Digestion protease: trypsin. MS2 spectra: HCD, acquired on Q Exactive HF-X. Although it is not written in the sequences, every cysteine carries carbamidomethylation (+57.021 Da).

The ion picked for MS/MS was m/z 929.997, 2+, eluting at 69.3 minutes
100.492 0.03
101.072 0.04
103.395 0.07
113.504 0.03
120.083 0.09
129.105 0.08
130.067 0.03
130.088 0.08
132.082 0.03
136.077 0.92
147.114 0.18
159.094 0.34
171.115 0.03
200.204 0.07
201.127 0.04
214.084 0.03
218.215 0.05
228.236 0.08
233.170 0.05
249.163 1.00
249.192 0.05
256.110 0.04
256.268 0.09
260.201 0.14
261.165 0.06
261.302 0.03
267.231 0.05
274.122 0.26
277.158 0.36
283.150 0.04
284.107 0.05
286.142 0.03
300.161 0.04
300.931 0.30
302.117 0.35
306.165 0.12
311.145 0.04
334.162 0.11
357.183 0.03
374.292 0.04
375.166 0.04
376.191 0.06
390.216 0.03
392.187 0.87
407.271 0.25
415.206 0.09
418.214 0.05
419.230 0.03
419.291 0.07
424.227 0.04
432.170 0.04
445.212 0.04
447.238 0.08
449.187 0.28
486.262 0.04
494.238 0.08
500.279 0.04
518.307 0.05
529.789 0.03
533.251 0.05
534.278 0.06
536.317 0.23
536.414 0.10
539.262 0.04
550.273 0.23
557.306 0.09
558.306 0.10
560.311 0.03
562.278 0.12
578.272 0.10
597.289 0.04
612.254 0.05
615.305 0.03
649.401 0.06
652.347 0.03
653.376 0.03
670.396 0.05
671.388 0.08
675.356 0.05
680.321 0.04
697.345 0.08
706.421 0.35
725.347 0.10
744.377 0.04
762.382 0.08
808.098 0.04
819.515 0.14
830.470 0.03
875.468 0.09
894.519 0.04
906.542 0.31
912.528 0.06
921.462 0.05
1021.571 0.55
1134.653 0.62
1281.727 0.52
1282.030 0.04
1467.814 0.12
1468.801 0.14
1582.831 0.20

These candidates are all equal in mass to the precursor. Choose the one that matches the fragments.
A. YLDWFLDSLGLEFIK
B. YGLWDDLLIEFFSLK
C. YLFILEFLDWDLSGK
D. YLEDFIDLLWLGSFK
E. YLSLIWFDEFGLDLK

Which one? A, YLDWFLDSLGLEFIK. Counting the matched b and y ions gives 15 for A, 2 for B, 4 for C, 3 for D and 4 for E.

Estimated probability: 0.99
Peak assignments: immonium F (120.083); y1-H2O (129.105); y1-NH3 (130.088); immonium Y (136.077); y1 (147.114); immonium W (159.094); int LG (171.115); int SL (201.127); int FL-CO (233.170); a2 (249.163); y2 (260.201); int FL (261.165); int DW-CO (274.122); b2 (277.158); int GLE (300.161); int DW (302.117); int WF-CO (306.165); int WF (334.162); int FLD (376.191); b3 (392.187); y3 (407.271); int LDW (415.206); int DWF (449.187); y4-H2O (518.307); y4 (536.317); a4 (550.273); int LDWF (562.278); b4 (578.272); y5 (649.401); y6 (706.421); y7 (819.515); y8 (906.542); y9 (1021.571); y10 (1134.653); y11 (1281.727); y12 (1467.814); y13 (1582.831)